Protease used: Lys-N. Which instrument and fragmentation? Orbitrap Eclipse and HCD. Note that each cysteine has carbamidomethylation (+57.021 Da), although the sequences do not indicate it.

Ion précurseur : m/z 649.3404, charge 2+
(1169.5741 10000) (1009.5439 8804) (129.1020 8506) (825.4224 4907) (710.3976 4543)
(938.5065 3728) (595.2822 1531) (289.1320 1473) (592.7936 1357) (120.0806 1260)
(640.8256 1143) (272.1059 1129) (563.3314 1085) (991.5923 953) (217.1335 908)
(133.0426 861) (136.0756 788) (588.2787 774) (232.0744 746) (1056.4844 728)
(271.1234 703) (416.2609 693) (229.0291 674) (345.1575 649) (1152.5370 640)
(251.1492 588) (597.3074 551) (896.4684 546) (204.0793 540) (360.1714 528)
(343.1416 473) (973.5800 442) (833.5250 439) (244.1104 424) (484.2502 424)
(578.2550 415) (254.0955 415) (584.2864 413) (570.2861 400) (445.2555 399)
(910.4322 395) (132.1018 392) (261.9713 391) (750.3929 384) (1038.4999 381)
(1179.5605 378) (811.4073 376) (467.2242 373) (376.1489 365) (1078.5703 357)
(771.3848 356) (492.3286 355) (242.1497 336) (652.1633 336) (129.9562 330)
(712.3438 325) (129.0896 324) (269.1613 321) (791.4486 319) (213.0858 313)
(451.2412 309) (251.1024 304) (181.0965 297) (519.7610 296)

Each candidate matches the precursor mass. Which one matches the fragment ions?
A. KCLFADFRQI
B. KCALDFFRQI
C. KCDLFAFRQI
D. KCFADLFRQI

Answer B: KCALDFFRQI. Looking at matched b and y ions, we get 9 for A, 12 for B, 8 for C and 9 for D.

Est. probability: 0.99
Peaks accounted for:
1169.5741	y9
1009.5439	y8
825.4224	y6
710.3976	y5
938.5065	y7
289.1320	b2
120.0806	F immonium
640.8256	parent-NH3²⁺
272.1059	b2-NH3
563.3314	y4
133.0426	C(cam) immonium
588.2787	b5
232.0744	CA internal
271.1234	b2-H2O
416.2609	y3
345.1575	CAL internal
1152.5370	y9-NH3
204.0793	CA-CO internal
360.1714	b3
343.1416	b3-NH3
132.1018	y1
242.1497	y2-H2O
451.2412	FFR internal
519.7610	b8²⁺